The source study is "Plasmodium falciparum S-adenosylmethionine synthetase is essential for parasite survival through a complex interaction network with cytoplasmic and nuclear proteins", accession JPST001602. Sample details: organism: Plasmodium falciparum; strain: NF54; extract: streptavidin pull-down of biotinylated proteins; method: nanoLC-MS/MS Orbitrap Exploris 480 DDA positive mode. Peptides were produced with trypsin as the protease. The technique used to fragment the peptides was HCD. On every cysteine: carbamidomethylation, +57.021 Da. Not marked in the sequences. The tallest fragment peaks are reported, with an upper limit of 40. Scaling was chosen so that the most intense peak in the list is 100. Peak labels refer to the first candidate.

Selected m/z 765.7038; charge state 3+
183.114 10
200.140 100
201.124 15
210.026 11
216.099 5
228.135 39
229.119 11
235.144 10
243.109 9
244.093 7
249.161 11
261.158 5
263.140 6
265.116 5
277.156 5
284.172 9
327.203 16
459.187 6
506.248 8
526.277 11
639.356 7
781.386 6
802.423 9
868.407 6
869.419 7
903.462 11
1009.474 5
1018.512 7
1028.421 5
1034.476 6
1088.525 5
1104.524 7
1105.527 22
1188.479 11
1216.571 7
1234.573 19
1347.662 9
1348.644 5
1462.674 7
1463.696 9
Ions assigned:
284.172  y2
526.277  y4
639.356  y5
802.423  y6
903.462  y7
1018.512  y8
1105.527  y9
1234.573  y10
1347.662  y11
1462.674  y12
1034.476  y17^2
228.135  b2
327.203  b3
1216.571  y10-H2O
200.140  a2
201.124  DI-CO internal
216.099  TN internal
229.119  DI internal
235.144  VY-CO internal
243.109  NQ internal
244.093  QD internal
249.161  YI-CO internal
263.140  VY internal
277.156  YI internal
459.187  TNQD internal
Putative peptide: NIVYTNQDIESDTYINQHK
Chance of being right: 0.99
Next best: none in contention
Mods: none; Chemical formula: C99H151N27O36; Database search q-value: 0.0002; Measured neutral mass: 2294.090 Da